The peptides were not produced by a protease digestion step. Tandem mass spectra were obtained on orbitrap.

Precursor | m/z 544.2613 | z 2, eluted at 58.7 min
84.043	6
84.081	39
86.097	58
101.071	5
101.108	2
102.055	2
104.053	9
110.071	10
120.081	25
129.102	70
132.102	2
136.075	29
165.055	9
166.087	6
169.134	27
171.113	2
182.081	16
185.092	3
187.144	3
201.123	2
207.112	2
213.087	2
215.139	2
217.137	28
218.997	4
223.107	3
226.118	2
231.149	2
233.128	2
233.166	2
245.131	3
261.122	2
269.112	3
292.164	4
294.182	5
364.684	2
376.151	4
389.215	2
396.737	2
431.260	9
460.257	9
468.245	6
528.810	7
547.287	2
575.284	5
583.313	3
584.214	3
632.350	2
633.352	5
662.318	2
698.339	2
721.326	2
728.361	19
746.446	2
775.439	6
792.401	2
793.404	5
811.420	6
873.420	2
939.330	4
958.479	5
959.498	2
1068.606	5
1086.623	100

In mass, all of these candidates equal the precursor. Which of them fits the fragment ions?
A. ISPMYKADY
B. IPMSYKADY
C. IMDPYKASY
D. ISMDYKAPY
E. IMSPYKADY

Candidate C: IMDPYKASY. Matched fragment ions of the b and y series: 2 for A, 1 for B, 6 for C, 2 for D and 2 for E.

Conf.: 0.98
Matched peaks:
* 84.08 = imm(K-NH3)
* 86.10 = imm(L/I)
* 101.11 = imm(K)
* 104.05 = imm(M)
* 136.08 = imm(Y)
* 182.08 = y(1)
* 217.14 = a(2)
* 245.13 = b(2)
* 269.11 = y(2)
* 364.68 = y(6)²⁺
* 376.15 = internal DPY
* 389.22 = internal PYK
* 460.26 = internal PYKA
* 468.25 = y(4)
* 547.29 = internal PYKAS
* 728.36 = y(6)